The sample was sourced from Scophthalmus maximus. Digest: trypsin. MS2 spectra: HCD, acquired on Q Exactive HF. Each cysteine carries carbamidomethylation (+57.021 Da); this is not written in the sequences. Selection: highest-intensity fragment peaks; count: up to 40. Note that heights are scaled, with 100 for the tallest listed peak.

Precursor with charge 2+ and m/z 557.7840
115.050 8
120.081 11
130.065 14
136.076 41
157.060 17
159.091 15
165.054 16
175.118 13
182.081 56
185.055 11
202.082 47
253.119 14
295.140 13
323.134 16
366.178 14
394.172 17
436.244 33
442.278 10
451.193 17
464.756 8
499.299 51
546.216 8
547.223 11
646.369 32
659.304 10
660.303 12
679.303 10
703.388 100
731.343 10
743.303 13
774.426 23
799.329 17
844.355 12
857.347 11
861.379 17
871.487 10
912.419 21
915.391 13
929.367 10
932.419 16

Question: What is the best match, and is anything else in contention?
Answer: {"EGGPAGFGGPLR": "secure, 99%"}

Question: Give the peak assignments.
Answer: 115.050: GG internal, 120.081: imm(F), 175.118: y1, 323.134: b4-18, 394.172: b5-18, 436.244: y9^2, 442.278: y4, 451.193: b6-18, 464.756: y10^2, 499.299: y5, 646.369: y6, 703.388: y7, 774.426: y8, 871.487: y9

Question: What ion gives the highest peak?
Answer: m/z 703.388 is y7: the last 7 residues (GFGGPLR), charge 1+.

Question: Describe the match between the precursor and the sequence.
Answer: Using the theoretical m/z of 557.7856, one obtains an error of -2.9 ppm.